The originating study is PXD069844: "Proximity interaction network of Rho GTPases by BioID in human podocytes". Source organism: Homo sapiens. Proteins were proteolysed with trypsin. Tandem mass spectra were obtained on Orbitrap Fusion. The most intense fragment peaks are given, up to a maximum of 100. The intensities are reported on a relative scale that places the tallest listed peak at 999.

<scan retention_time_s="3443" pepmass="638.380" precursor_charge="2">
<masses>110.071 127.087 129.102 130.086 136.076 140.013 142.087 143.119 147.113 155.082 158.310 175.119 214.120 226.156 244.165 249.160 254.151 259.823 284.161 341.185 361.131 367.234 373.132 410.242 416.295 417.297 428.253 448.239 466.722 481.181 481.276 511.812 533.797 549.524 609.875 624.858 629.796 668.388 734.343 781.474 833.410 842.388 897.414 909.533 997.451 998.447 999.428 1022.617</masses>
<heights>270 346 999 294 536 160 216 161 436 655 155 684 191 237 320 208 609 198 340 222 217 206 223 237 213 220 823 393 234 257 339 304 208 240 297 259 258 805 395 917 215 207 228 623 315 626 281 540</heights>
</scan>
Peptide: GPVLQLHDLKR [very high, 99%]
Monoisotopic mass: 1274.7459 Da
Intensity explained: 39%
Backbone bonds with an ion: 8 of 10
Order not fixed by the main ion series: H7-D8, L9-K10
Fragment ions:
175.119 → y(1) +R
416.295 → y(3) +LK
668.388 → y(5) +HD
781.474 → y(6) +L
909.533 → y(7) +Q
1022.617 → y(8) +L
511.812 → y(8) 2+
609.875 → y(10) 2+ +PV
155.082 → b(2) +GP
254.151 → b(3) +V
367.234 → b(4) +L
127.087 → a(2)
226.156 → a(3)
110.071 → H immonium